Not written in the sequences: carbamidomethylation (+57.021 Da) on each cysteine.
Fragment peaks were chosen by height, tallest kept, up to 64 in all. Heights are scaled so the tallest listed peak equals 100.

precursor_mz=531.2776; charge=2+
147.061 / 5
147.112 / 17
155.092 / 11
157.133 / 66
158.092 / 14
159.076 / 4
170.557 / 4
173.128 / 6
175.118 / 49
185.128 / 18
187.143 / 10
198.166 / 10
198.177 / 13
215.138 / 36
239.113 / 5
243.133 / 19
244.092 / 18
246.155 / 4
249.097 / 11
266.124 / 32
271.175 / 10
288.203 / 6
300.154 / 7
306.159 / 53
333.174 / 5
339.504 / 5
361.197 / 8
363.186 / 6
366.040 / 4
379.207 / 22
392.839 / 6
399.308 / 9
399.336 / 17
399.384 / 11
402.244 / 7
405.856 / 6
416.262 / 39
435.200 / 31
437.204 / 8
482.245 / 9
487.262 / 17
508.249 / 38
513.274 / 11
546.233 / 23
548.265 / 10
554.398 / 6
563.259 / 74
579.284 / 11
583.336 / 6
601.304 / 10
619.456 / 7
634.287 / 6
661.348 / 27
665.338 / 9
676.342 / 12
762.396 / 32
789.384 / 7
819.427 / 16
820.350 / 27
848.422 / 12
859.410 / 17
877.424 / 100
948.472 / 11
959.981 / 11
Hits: {"ALDTLNTGEK": "99%"}
Mods: none
Monoisotopic mass: 1060.5401 Da
Precursor error: +0.6 ppm
Explained intensity: 30%
Backbone bonds with an ion: 6 of 9
Stretches of unproven order: A1-L2, N6-T7, G8-E9
Explained peaks:
  147.112 y1
  333.174 y3
  548.265 y5
  661.348 y6
  762.396 y7
  877.424 y8
  185.128 b2
  300.154 b3
  266.124 y5-NH3^2
  859.410 y8-H2O
  157.133 a2
Likely co-fragmented peptide: HQLEAQSNTHEATIQEMR [z=4] - y1 175.118, y2 306.159, b3 379.207, y3 435.200, b4 508.249, y4 563.259, b5 579.284, y5 676.342, y7 848.422

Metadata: Sampled organism(s): Schistosoma mansoni. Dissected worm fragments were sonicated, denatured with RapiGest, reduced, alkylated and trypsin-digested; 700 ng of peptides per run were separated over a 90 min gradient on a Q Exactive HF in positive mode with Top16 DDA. Conditions of this sample: material: esophageal fragment of adult worm; time: adult, 45 days after mouse infection. The sample was digested using trypsin. Instrument of acquisition: Q Exactive HF.